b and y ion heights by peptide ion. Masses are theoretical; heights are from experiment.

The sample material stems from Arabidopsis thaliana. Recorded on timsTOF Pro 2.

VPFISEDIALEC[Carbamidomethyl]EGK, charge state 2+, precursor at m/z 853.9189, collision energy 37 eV
m/z=344.20, int=0.686, annotation=b3 / m/z=622.25, int=0.676, annotation=y5 / m/z=788.38, int=0.505, annotation=b7 / m/z=806.37, int=0.514, annotation=y7 /
m/z=972.50, int=0.505, annotation=b9 / m/z=1034.48, int=0.324, annotation=y9 / m/z=1085.59, int=0.248, annotation=b10 / m/z=1163.52, int=1.000, annotation=y10 /
m/z=1250.56, int=0.791, annotation=y11 / m/z=1374.66, int=0.838, annotation=b12 / m/z=1510.71, int=0.343, annotation=y13

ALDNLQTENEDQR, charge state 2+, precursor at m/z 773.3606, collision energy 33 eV
m/z=418.20, int=1.000, annotation=y3 / m/z=527.28, int=0.811, annotation=b5 / m/z=655.34, int=0.834, annotation=b6 / m/z=661.29, int=0.370, annotation=y5 /
m/z=756.39, int=0.457, annotation=b7 / m/z=790.33, int=0.402, annotation=y6 / m/z=885.43, int=0.157, annotation=b8 / m/z=891.38, int=0.425, annotation=y7 /
m/z=1019.44, int=0.559, annotation=y8 / m/z=1246.57, int=0.394, annotation=y10

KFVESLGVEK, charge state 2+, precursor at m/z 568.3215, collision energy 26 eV
m/z=276.16, int=0.980, annotation=y2 / m/z=375.24, int=0.873, annotation=b3 / m/z=432.25, int=1.000, annotation=y4 / m/z=545.33, int=0.463, annotation=y5 /
m/z=632.36, int=0.248, annotation=y6 / m/z=761.40, int=0.738, annotation=y7 / m/z=761.42, int=0.691, annotation=b7 / m/z=860.47, int=0.436, annotation=y8 /
m/z=860.49, int=0.416, annotation=b8 / m/z=1007.54, int=0.543, annotation=y9